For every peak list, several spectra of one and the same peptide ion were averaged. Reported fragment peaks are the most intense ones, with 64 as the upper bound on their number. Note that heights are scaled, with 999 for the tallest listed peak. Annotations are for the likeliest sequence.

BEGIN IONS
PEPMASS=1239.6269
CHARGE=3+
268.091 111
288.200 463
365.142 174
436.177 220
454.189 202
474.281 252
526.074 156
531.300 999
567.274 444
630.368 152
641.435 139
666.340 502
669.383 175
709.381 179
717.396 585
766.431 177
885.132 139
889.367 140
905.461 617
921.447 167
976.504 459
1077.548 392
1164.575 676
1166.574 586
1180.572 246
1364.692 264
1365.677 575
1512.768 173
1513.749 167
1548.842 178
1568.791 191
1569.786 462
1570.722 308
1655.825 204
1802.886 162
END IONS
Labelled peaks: 288.20: y2+ +IR | 474.28: y3+ +W | 531.30: y4+ +G | 630.37: y5+ +V | 717.40: y6+ +S | 905.46: y8+ +GM | 976.50: y9+ +A | 1077.55: y10+ +T | 1164.58: y11+ +S | 1364.69: y13+ +SL | 1568.79: y15+ +GF | 1655.83: y16+ +S | 1802.89: y17+ +F
Proposed sequence: ESGP[+15.9949]ALVKPTQTLTLTC[+57.0215]TFSGFSLSTAGMSVGWIR
Estimated confidence: 45%
Could also be: ESGPALVKP[+15.9949]TQTLTLTC[+57.0215]TFSGFSLSTAGMSVGWIR (confidence 45%)

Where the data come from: Peptide fragmentation: HCD.